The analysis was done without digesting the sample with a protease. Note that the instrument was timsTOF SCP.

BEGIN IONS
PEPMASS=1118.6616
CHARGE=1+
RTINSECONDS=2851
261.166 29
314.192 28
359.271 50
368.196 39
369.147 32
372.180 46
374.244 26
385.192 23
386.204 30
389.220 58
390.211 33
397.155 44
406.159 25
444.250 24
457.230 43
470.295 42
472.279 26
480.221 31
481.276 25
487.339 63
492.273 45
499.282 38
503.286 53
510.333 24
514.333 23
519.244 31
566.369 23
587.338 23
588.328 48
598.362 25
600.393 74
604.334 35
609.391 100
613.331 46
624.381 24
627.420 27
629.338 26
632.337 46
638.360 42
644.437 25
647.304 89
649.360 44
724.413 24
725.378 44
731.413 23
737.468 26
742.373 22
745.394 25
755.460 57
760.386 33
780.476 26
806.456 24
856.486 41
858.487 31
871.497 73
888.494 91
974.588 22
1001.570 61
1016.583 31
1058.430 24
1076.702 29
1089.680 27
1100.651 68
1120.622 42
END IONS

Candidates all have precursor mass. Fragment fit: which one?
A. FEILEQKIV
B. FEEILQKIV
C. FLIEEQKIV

C, that is, FLIEEQKIV.

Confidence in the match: secure, 99%
Interpreted peaks:
  888.494 b7
  1100.651 precursor-H2O
  487.339 y4
  1001.570 b8
  503.286 b4
  359.271 y3
  372.180 int IEE
  632.337 b5
  470.295 y4-NH3
  368.196 int EQK-H2O
  499.282 int EQKI
  604.334 a5
  760.386 b6
  858.487 y7
  386.204 int EQK
  261.166 b2
  374.244 b3
  745.394 y6
  598.362 y5-H2O
  742.373 b6-H2O